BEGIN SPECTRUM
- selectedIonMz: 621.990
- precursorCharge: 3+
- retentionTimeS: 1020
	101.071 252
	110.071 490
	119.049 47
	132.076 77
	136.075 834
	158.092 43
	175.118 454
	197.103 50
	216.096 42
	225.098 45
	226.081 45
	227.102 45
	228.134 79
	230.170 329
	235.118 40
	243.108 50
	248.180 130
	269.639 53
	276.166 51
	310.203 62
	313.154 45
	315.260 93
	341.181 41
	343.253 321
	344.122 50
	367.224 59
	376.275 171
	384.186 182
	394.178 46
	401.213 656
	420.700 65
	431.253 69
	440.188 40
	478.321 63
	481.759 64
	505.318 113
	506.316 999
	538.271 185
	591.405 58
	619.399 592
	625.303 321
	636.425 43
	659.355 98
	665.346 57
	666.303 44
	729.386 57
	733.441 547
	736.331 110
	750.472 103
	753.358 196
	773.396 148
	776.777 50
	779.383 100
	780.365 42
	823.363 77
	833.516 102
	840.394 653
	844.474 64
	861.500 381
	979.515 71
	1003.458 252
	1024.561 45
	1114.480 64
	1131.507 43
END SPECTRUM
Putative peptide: (tmt)-LYLNQYSQSHPER (99%)
Modifications: a TMT 6/10/11-plex tag on the N-terminus; Molecular formula: C80[13C]4H127N22[15N]O25; Calculated monoisotopic mass: 1862.9478 Da; Bonds covered: 11 of 12; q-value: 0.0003; From protein: GDP-mannose pyrophosphorylase A (GMPPA, F1NYN9); Location: 268-280; Organism: Gallus gallus; Observed mass: 1862.948 Da; Residues whose order the peaks leave open: P11-E12
Ions assigned:
Q immonium 101.07
H immonium 110.07
Y immonium 136.08
y1-NH3 158.09
y1 175.12
int. SH-CO 197.10
int. SQ 216.10
int. SH 225.10
int. PE 227.10
int. LN 228.13
whole tag 230.17
int. HP 235.12
int. NQ 243.11
y4²⁺ 269.64
y5²⁺ 313.15
a1 315.26
b1 343.25
y3-NH3 384.19
y3 401.21
y7²⁺ 420.70
int. SQSH 440.19
a2 478.32
b2 506.32
y4 538.27
a3 591.41
b3 619.40
y5 625.30
b4 733.44
y6-NH3 736.33
y6 753.36
y7-NH3 823.36
y7 840.39
b5-NH3 844.47
b5 861.50
y8 1003.46
b6 1024.56
y9-NH3 1114.48
y9 1131.51

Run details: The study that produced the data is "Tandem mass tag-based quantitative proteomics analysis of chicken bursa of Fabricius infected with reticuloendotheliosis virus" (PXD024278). The sample analysed here came from Gallus gallus. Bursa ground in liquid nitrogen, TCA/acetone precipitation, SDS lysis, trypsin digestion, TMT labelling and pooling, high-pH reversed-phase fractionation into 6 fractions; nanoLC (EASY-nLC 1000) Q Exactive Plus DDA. Sample details: strain: specific-pathogen-free chicken; material: bursa of Fabricius; fraction: 8. The sample was digested using trypsin. Measured on Q Exactive Plus (HCD).